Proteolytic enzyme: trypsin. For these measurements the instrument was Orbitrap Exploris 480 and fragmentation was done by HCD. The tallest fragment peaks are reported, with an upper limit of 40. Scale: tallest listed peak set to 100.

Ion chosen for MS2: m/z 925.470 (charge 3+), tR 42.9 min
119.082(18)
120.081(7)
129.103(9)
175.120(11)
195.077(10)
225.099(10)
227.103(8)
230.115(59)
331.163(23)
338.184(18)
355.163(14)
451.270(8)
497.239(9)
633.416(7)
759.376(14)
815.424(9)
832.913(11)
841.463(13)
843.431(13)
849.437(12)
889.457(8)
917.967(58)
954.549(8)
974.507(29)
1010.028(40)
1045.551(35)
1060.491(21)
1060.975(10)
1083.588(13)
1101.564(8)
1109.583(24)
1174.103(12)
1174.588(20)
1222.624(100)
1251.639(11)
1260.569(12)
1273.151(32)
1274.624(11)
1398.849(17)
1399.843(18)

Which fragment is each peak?
imm F 120.081
y1 175.120
internal PE 227.103
b2 230.115
b3 331.163
internal PEQ 355.163
internal PEQAA 497.239
y12++ 759.376
y21+++ 815.424
y13++ 832.913
y14++ 889.457
y15++ 917.967
y16++ 974.507
y17++ 1010.028
y18++ 1045.551
y19++ 1109.583
y20++ 1174.103
y21++ 1222.624
y22++ 1273.151

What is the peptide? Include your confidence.
TQTPEQAAIGLFPNWSYAWPANRR
Probability: 0.99
Apparently also in the isolation window: SLGHLGYLLEVGDIDPENHFESDDDATEIVFVR (4+), giving y5 633.416, b8 841.463, b9 954.549, b10 1083.588